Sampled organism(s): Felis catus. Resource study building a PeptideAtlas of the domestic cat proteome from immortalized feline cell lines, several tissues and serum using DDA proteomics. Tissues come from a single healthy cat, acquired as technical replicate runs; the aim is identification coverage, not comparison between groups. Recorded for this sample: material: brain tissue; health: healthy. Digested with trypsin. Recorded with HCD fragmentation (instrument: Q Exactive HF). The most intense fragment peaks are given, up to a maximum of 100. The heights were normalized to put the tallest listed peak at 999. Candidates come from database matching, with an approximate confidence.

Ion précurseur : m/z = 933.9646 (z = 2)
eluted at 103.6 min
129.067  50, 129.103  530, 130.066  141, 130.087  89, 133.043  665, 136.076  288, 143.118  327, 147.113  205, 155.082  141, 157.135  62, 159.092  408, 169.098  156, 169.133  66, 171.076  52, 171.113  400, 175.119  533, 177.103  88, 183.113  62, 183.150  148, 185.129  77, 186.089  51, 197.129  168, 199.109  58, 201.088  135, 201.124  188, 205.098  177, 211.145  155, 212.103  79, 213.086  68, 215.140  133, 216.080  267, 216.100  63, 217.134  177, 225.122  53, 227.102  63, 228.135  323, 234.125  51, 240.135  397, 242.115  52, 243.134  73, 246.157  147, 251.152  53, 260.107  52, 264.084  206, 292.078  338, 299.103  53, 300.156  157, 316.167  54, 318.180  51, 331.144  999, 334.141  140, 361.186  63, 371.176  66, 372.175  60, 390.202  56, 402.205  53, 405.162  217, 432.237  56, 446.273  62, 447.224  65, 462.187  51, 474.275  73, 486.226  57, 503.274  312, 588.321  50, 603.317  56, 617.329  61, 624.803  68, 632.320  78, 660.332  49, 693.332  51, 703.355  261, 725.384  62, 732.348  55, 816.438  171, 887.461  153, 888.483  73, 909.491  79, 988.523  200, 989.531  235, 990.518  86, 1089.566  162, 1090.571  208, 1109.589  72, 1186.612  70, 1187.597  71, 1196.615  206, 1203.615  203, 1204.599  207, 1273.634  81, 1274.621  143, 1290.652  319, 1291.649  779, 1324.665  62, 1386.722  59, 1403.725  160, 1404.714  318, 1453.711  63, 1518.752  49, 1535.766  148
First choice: INWEQSAEAIHNWIR [fairly high, 90%]
Molecular formula: C84H123N25O24
Calculated mass: 1865.9173 Da
Bond coverage: 10 of 14
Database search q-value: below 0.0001
Source protein: 10-formyltetrahydrofolate dehydrogenase (ALDH1L1, A0ABI7XFW3)
Protein positions: 211-225
Organism: Felis catus
Identified fragments: {"175.119": "y(1)", "474.275": "y(3)", "588.321": "y(4)", "725.384": "y(5)", "909.491": "y(7)", "1109.589": "y(9)", "1196.615": "y(10)", "1324.665": "y(11)", "1453.711": "y(12)", "228.135": "b(2)", "159.092": "Imm-W"}